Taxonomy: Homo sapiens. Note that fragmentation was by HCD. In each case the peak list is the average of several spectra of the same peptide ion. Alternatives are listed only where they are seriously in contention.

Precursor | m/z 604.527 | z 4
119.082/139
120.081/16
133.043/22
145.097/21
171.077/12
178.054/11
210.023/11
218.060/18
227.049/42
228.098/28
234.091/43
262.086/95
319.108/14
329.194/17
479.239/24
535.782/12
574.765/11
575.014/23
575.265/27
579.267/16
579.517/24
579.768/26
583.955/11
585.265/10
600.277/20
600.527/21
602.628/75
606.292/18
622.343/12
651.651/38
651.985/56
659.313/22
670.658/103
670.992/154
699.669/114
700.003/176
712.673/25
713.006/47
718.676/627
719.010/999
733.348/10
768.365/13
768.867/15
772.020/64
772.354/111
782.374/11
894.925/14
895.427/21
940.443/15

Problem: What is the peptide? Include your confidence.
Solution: TC[Carbamidomethyl]GSGFGGRAFSC[Carbamidomethyl]ISAC[Carbamidomethyl]GPRPGR
How sure: confident

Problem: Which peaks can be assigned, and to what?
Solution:
719.010	y21 3+ isotope
718.676	y21 3+
700.003	y20 3+ isotope
670.992	y19 3+ isotope
699.669	y20 3+
772.354	y22 3+ isotope
670.658	y19 3+
262.086	b2
602.628	y17 3+
772.020	y22 3+
651.985	y18 3+ isotope
234.091	a2
651.651	y18 3+
579.768	y22 4+ 2nd isotope
579.517	y22 4+ isotope
479.239	y9 2+
133.043	immonium C(cam)
659.313	y12 2+
895.427	y17-NH3 2+ isotope
600.527	parent-NH3 4+ isotope
600.277	parent-NH3 4+
329.194	y3
120.081	immonium F
579.267	y22 4+
768.867	y14 2+ isotope
940.443	y9-NH3
319.108	b3
894.925	y17-NH3 2+
768.365	y14 2+
535.782	y10 2+
622.343	y6-NH3
782.374	y7-NH3